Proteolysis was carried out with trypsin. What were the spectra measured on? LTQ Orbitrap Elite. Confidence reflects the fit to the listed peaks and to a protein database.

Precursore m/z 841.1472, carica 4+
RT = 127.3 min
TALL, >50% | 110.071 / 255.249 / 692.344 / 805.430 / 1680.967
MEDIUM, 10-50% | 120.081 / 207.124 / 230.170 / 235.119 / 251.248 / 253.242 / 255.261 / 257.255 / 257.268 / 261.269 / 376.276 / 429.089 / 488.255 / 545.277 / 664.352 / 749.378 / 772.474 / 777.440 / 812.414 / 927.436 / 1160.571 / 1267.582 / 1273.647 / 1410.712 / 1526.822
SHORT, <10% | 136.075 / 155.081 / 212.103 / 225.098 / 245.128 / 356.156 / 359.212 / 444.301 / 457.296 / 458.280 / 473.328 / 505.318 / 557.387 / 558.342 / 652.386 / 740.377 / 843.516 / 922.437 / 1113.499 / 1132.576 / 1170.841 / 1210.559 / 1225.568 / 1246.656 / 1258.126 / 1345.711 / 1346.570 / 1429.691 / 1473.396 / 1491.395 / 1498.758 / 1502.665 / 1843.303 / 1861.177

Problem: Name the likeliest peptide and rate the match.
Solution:
#1 (+229.16)-EEGFLPGGGSLHSMMTPHGPDADC(+57.02)FEK(+229.16) (confident, 99%)

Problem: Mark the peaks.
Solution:
- 110.071: H immonium
- 120.081: F immonium
- 155.081: internal-PG
- 207.124: internal-PH-CO
- 212.103: internal-PGG
- 225.098: internal-HS
- 230.170: whole tag
- 235.119: internal-PH
- 356.156: internal-PGGGS
- 359.212: b1
- 376.276: y1
- 488.255: b2
- 505.318: y2
- 545.277: b3
- 652.386: y3
- 664.352: a4
- 692.344: b4
- 740.377: b13-H2O²⁺
- 749.378: b13²⁺
- 805.430: b5
- 812.414: y4
- 927.436: y5
- 1113.499: y7
- 1132.576: a10
- 1160.571: b10
- 1210.559: y8
- 1267.582: y9
- 1273.647: b11
- 1410.712: b12

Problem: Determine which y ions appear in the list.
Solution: y1, y2, y3, y4, y5, y7, y8 and y9.